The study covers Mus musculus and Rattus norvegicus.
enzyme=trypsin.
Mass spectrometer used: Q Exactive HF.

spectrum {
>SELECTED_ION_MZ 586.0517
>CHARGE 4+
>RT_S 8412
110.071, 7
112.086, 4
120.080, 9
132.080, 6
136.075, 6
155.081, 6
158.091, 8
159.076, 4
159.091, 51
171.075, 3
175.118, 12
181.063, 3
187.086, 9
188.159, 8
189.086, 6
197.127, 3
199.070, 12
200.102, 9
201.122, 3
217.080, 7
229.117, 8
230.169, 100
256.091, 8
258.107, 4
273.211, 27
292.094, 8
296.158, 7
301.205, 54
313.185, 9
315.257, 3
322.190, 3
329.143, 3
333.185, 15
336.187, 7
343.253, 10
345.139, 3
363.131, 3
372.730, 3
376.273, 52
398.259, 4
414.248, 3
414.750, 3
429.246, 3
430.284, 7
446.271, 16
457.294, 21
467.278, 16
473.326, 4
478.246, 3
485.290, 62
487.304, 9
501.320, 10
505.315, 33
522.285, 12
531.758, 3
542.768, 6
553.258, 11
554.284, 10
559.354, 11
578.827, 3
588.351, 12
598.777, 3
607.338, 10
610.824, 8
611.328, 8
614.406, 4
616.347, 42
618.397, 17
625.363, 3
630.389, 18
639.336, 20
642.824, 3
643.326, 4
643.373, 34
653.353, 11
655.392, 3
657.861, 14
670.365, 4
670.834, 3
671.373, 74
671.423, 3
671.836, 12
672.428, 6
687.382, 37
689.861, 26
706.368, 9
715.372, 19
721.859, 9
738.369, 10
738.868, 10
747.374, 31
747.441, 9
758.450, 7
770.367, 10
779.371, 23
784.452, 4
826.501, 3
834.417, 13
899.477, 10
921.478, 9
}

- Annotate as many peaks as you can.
  376.273 [y1 +K[+229.1629]], 505.315 [y2 +E], 478.246 [y5^2 +M[+15.9949]RM[+15.9949]], 542.768 [y6^2 +E], 642.824 [y8^2 +LS], 721.859 [y10^2 +TG], 779.371 [y11^2 +D], 301.205 [b1 +[+229.1629]-A], 398.259 [b2 +P], 485.290 [b3 +S], 671.373 [b4 +W], 784.452 [b5 +I], 899.477 [b6 +D], 487.304 [y2-H2O], 610.824 [y8-CH4SO^2], 689.861 [y10-CH4SO^2], 747.374 [y11-CH4SO^2], 770.367 [y11-H2O^2], 467.278 [b3-H2O], 653.353 [b4-H2O], 273.211 [a1], 457.294 [a3], 643.373 [a4], 112.086 [imm. R-NH3], 159.091 [imm. W], 230.169 [cleaved tag], 611.328 [y8-CH4SO^2+i], 643.326 [y8^2+i]

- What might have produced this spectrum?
  [+229.1629]-APSWIDTGLSEM[+15.9949]RM[+15.9949]EK[+229.1629] (prob. 0.99)
Apparently also in the isolation window: [+229.1629]-TLGDTGFM[+15.9949]PPDK[+229.1629]/3 at m/z 584.98, with 501.320 [b3], 588.351 [y3], 616.347 [b4], 921.478 [b7]